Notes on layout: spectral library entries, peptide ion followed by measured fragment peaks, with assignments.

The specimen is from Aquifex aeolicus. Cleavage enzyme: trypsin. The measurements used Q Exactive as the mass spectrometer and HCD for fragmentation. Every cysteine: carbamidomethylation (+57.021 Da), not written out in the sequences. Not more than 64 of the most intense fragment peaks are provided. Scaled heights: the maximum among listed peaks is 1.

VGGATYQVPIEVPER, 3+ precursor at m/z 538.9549
159.092 : 0.034
167.055 : 0.035
167.082 : 0.041
171.113 : 0.096
173.092 : 0.039
175.119 : 0.131 y(1)
183.149 : 0.235
185.092 : 0.057
197.129 : 0.036
211.144 : 0.095
232.140 : 0.066
233.096 : 0.069
234.124 : 0.067
244.093 : 0.049
261.091 : 0.060
269.125 : 0.056
273.120 : 0.034
283.104 : 0.034
286.139 : 0.081
287.136 : 0.036 y(2)-17
292.130 : 0.062
299.061 : 0.114
301.059 : 0.121
301.112 : 0.066
331.198 : 0.222
340.187 : 0.080 internal-PIE
368.194 : 0.114 b(5)-18
384.188 : 0.079 y(3)-17
386.203 : 0.117 b(5)
393.178 : 0.036 internal-TYQ
401.215 : 0.151 y(3)
414.200 : 0.044
417.035 : 0.079
418.220 : 0.105
420.235 : 0.224 y(7)^2
432.189 : 0.035
438.265 : 0.067
439.258 : 0.047 internal-VPIE
479.225 : 0.043
500.283 : 0.168 y(4)
501.297 : 0.045
531.255 : 0.090 b(6)-18
549.268 : 0.065 b(6)
565.288 : 0.391
600.385 : 0.055
614.391 : 0.036
615.397 : 0.055
629.326 : 0.389 y(5)
642.292 : 0.047
659.311 : 0.080 b(7)-18
664.356 : 0.334
677.328 : 0.140 b(7)
701.421 : 0.061
702.423 : 0.116
735.394 : 0.095
742.412 : 0.171 y(6)
776.394 : 0.057 b(8)
792.415 : 0.271
814.485 : 0.126
839.462 : 1.000 y(7)
875.524 : 0.053
907.441 : 0.230
938.526 : 0.053 y(8)
964.463 : 0.447
Match confidence: confident

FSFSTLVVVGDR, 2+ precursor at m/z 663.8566
155.082 : 0.138
162.091 : 0.099
171.113 : 0.069
175.119 : 0.244 y(1)
204.134 : 0.195
207.113 : 0.456 a(2)
212.103 : 0.049
215.139 : 0.064 internal-TL
217.097 : 0.123 b(2)-18
235.107 : 0.392 b(2)
270.108 : 0.189
284.161 : 0.053
304.129 : 0.060
317.218 : 0.151
318.145 : 0.094
327.130 : 0.141
347.167 : 0.288 y(3)
364.165 : 0.219 b(3)-18
371.156 : 0.076
382.177 : 0.048 b(3)
387.163 : 0.065
405.175 : 0.064
420.748 : 0.050 y(8)-18^2
428.250 : 0.047
429.207 : 0.044 y(4)-17
431.227 : 0.043
440.212 : 0.058
446.243 : 0.277
447.240 : 0.041
451.199 : 0.049 b(4)-18
484.238 : 0.057
500.252 : 0.071
513.756 : 0.049
518.260 : 0.055
523.251 : 0.041
534.233 : 0.055
545.304 : 0.704 y(5)
559.345 : 0.162
569.331 : 0.090
578.334 : 0.608
587.303 : 0.049
597.322 : 0.058
597.839 : 0.065
606.845 : 0.129
607.346 : 0.130
617.328 : 0.042
644.372 : 1.000 y(6)
672.429 : 0.284
757.456 : 0.622 y(7)
785.512 : 0.181
839.450 : 0.062
840.483 : 0.042
858.504 : 0.562 y(8)
886.559 : 0.179
909.514 : 0.153
945.535 : 0.903 y(9)
1001.590 : 0.130
1026.509 : 0.144
1056.584 : 0.048
1058.608 : 0.318
1092.603 : 0.477 y(10)
1155.663 : 0.069
1179.635 : 0.227 y(11)
1212.680 : 0.077
Match confidence: confident

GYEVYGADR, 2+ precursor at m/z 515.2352
157.097 : 0.016
158.092 : 0.018 y(1)-17
175.119 : 0.244 y(1)
182.045 : 0.036
183.113 : 0.070
193.097 : 1.000 a(2)
199.108 : 0.023
201.123 : 0.093 internal-EV-28
215.139 : 0.060
217.082 : 0.019
221.092 : 0.549 b(2)
227.103 : 0.036
229.117 : 0.046 internal-EV
240.135 : 0.022
243.133 : 0.030
258.145 : 0.039
263.070 : 0.040
265.117 : 0.015 internal-YE-28
273.119 : 0.048 y(2)-17
276.155 : 0.048
283.144 : 0.255
290.146 : 0.028 y(2)
291.137 : 0.053 y(5)^2
293.113 : 0.026 internal-YE
311.139 : 0.029
328.113 : 0.040
346.124 : 0.062
350.134 : 0.268 b(3)
361.184 : 0.044 y(3)
374.170 : 0.019
375.223 : 0.046
401.178 : 0.038 y(4)-17
407.156 : 0.021 internal-YGAD
418.204 : 0.439 y(4)
421.208 : 0.021 a(4)
431.192 : 0.015 b(4)-18
445.191 : 0.032
449.202 : 0.026 b(4)
449.742 : 0.016
457.219 : 0.016
468.177 : 0.016
468.292 : 0.018
486.273 : 0.015
504.267 : 0.020
506.228 : 0.028 prec-18^2
509.189 : 0.021
564.240 : 0.050 y(5)-17
581.268 : 0.853 y(5)
605.313 : 0.086
680.336 : 0.513 y(6)
691.360 : 0.021
702.330 : 0.025
720.340 : 0.318
746.376 : 0.019
771.377 : 0.015
787.447 : 0.055
791.369 : 0.075 y(7)-18
804.448 : 0.037
809.378 : 0.440 y(7)
827.393 : 0.016
865.395 : 0.017
883.405 : 0.191
916.491 : 0.035
933.487 : 0.018
Match confidence: confident

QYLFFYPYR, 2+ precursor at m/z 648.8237
159.092 : 0.224
169.133 : 0.116
171.112 : 0.122
175.119 : 0.349 y(1)
183.149 : 0.098
185.128 : 0.095
185.164 : 0.128
187.144 : 0.727
199.180 : 0.159
201.123 : 0.089
214.119 : 0.259
215.140 : 0.357
217.136 : 0.210
219.112 : 0.117
227.102 : 0.124
233.165 : 0.145 internal-LF-28
235.108 : 0.106
241.155 : 0.171
242.150 : 0.087
243.134 : 0.107
244.166 : 0.097
246.124 : 0.428
246.181 : 0.102
247.107 : 0.316
249.159 : 0.137
258.145 : 0.097
260.197 : 0.113
261.124 : 0.094 internal-YP
261.158 : 0.098 internal-LF
264.134 : 0.454 a(2)
267.149 : 0.089
274.119 : 0.439 b(2)-18
286.176 : 0.172
288.203 : 0.251
292.129 : 0.274 b(2)
333.194 : 0.084
387.205 : 0.199 b(3)-18
388.185 : 0.305 b(3)-17
405.213 : 0.221 b(3)
418.209 : 0.299 y(3)-17
435.235 : 0.475 y(3)
462.229 : 0.141
471.760 : 0.384
504.267 : 0.139
598.299 : 0.609 y(4)
617.351 : 0.131
639.822 : 0.261 prec-18^2
640.321 : 0.262 prec-18^2 iso1
658.351 : 0.288
697.341 : 0.173
716.416 : 0.127
745.365 : 0.752 y(5)
773.373 : 0.110
774.894 : 0.105
830.399 : 0.354
845.445 : 0.095
866.954 : 0.113
892.434 : 0.985 y(6)
942.516 : 0.724
958.488 : 0.089
1005.519 : 1.000 y(7)
1056.551 : 0.152
1067.521 : 0.105
1168.584 : 0.159 y(8)
Match confidence: confident